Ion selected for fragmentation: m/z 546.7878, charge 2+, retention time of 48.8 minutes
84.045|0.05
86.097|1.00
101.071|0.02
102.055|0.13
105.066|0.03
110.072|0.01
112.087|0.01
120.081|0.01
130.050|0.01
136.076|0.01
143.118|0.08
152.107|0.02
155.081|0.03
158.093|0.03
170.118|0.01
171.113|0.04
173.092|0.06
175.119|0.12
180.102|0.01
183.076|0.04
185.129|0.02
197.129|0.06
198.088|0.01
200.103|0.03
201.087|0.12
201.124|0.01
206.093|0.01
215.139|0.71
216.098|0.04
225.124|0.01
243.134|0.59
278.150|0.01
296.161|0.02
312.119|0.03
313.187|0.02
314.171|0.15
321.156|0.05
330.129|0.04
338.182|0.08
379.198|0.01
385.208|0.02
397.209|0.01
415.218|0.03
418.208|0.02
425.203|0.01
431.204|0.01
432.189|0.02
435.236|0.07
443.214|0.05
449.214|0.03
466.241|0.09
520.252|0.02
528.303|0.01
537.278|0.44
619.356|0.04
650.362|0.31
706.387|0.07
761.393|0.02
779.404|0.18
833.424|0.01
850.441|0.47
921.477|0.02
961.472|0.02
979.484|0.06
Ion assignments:
86.097 immonium L/I
215.139 a2+
243.134 b2+
850.441 y7+
537.278 y4+
650.362 y5+
779.404 y6+
314.171 b3+
102.055 immonium E
175.119 y1+
201.087 internal EA
466.241 y3+
338.182 y2+
173.092 internal EA-CO
979.484 y8+
443.214 b4+
321.156 y2-NH3+
84.045 immonium E-H2O
330.129 internal EAE
183.076 internal EA-H2O
200.103 internal AQ
312.119 internal EAE-H2O
415.218 a4+
158.093 y1-NH3+
449.214 y3-NH3+
101.071 immonium Q
520.252 y4-NH3+
761.393 y6-H2O+
296.161 b3-H2O+
313.187 internal IAQ
961.472 y8-H2O+
385.208 internal AEIA
185.129 internal IA
425.203 b4-H2O+
225.124 b2-H2O+
136.076 immonium Y
112.087 immonium R-NH3
First choice: LEAEIAQYR - 0.99
Modified residues: none
Elemental formula: C48H77N13O16
Error: -0.1 ppm
Backbone bonds with an ion: 8 of 8
Precursor neutral mass: 1091.561 Da

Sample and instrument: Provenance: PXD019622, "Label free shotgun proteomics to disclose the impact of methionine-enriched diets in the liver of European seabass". The material is from Dicentrarchus labrax. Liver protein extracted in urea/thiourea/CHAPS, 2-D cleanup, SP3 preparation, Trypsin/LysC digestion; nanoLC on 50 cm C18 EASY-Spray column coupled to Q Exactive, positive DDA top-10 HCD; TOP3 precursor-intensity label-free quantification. Recorded for this sample: material: liver; time: 85 days of feeding. The digesting enzyme was trypsin. Run on Q Exactive.